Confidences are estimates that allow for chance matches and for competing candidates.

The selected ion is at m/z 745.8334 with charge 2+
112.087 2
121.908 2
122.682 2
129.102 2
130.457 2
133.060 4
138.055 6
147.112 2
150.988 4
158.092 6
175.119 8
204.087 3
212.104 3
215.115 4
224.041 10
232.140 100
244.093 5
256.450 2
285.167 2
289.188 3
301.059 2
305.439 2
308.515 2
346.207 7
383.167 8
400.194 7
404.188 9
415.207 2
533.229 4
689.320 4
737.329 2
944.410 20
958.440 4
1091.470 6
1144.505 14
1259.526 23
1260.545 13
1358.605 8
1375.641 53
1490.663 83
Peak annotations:
y2+: 232.140
precursor+: 1490.663
y12+: 1375.641
b11+: 1259.526
y9+: 944.410
b10+: 1144.505
y4+: 404.188
b3-NH3+: 383.167
y1+: 175.119
y12-NH3+: 1358.605
b3+: 400.194
y1-NH3+: 158.092
y10+: 1091.470
b2+: 244.093
b8+: 958.440
y2-NH3+: 215.115
y5+: 533.229
int. PN: 212.104
int. QR: 285.167
precursor-NH3++: 737.329
b7++: 415.207
Imm-R-NH3: 112.087
Possible identities:
1) DQRFPNAEEGDGR [99%]
Formula: C60H91N21O24
Monoisotopic mass: 1489.6546 Da
Mass error: -1.6 ppm
Explained intensity: 84%
Cleavages seen: 10 of 12
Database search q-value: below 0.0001
Protein's organism: Bacillus subtilis
Neutral mass: 1489.652 Da
Order taken from the database: P5-A7

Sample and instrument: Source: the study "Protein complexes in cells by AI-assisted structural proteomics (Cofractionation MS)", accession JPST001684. Organism: Bacillus subtilis subsp. subtilis str. 168. Conditions of this sample: strain: 168. Proteolysis: trypsin. Tandem mass spectra were obtained on Q Exactive.